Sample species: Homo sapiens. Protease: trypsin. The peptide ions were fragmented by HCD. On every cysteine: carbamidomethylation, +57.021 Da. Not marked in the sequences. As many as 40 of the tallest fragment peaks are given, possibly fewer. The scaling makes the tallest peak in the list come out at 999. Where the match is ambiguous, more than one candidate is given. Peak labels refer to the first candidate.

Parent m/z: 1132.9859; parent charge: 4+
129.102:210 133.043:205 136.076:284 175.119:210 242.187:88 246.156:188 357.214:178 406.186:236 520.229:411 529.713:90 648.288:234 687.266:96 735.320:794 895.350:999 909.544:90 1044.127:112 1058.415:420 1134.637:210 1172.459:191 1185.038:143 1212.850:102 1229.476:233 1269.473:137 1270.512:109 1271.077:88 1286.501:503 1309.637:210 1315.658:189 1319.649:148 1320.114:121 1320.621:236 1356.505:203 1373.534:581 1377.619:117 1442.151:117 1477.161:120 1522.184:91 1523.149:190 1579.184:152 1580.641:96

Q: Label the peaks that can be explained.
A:
ion	m/z
y1 +R	175.119
y2 +A	246.156
y3 +C	406.186
y4 +N	520.229
y5 +Q	648.288
y6 +S	735.320
y7 +C	895.350
y8 +Y	1058.415
y8^2	529.713
y9 +N	1172.459
y10 +G	1229.476
y11 +G	1286.501
y12 +S	1373.534
y12^2	687.266
b2 +LK	242.187
b3 +D	357.214
b8	909.544
b19^2	1185.038
b22^2 +GNV	1320.114
b23^2 +D	1377.619
b24^2 +E	1442.151
y11-NH3	1269.473
y12-NH3	1356.505
Imm-C(cam)	133.043
Imm-Y	136.076
b22^2+i	1320.621

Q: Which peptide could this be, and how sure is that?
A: LKDPVKVEGLQFCENCCQYGNVDECLSGGNYCSQNCAR
Estimated confidence: 90%
Also possible: KLDPVKVEGLQFCENCCQYGNVDECLSGGNYCSQNCAR [5%]

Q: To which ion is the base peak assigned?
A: m/z 895.350 is y7: the last 7 residues (CSQNCAR), charge 1+.

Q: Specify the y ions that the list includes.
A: y1, y2, y3, y4, y5, y6, y7, y8, y9, y10, y11 and y12.

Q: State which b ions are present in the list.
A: b2, b3, b8, b19, b22, b23 and b24.